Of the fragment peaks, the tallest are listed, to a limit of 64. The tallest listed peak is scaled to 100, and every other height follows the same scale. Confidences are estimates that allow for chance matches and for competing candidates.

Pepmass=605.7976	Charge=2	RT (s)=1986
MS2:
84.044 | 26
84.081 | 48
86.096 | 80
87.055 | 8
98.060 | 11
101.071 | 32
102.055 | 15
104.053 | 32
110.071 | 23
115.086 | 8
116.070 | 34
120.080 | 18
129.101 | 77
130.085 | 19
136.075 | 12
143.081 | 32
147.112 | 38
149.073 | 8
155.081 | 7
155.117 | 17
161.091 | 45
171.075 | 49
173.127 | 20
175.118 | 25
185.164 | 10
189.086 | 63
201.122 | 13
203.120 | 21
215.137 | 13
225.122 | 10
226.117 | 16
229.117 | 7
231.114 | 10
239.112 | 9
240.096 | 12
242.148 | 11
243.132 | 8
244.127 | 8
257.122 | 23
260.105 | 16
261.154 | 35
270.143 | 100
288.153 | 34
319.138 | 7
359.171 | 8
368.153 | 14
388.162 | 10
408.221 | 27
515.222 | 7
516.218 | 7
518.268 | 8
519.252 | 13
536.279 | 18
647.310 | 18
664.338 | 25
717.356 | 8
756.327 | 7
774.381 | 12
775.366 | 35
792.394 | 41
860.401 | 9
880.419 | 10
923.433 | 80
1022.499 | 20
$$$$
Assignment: STVMQQQFNK (confident, 99%)
Chemical formula: C51H83N15O17S
Calculated mass: 1209.5812 Da
From protein: Talin 1 (TLN1, A0A671YKR0)
Organism: Sparus aurata
Observed mass: 1209.581 Da
Residues whose order the peaks leave open: S1-T2
Peak assignments:
| m/z | ion |
|---|---|
| 84.044 | imm Q-NH3 |
| 84.081 | imm K-NH3 |
| 87.055 | imm N |
| 101.071 | imm Q |
| 104.053 | imm M |
| 120.080 | imm F |
| 129.101 | y1-H2O |
| 130.085 | y1-NH3 |
| 147.112 | y1 |
| 161.091 | a2 |
| 171.075 | b2-H2O |
| 173.127 | int(TV-CO) |
| 189.086 | b2 |
| 201.122 | int(TV) |
| 203.120 | int(VM-CO) |
| 231.114 | int(VM) |
| 244.127 | y2-NH3 |
| 257.122 | int(QQ) |
| 260.105 | int(MQ) |
| 261.154 | y2 |
| 270.143 | b3-H2O |
| 288.153 | b3 |
| 359.171 | int(VMQ) |
| 388.162 | int(MQQ) |
| 408.221 | y3 |
| 516.218 | int(MQQQ) |
| 518.268 | y4-H2O |
| 519.252 | y4-NH3 |
| 536.279 | y4 |
| 647.310 | y5-NH3 |
| 664.338 | y5 |
| 775.366 | y6-NH3 |
| 792.394 | y6 |
| 923.433 | y7 |
| 1022.499 | y8 |

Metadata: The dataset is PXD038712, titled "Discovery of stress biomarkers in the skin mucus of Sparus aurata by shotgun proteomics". Organism of origin: Sparus aurata. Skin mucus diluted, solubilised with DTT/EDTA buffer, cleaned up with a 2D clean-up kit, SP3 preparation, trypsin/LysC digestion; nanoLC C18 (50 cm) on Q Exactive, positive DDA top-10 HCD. The sample: material: skin mucus; treatment: hypoxia. The proteins were cleaved with trypsin. Source instrument: Q Exactive.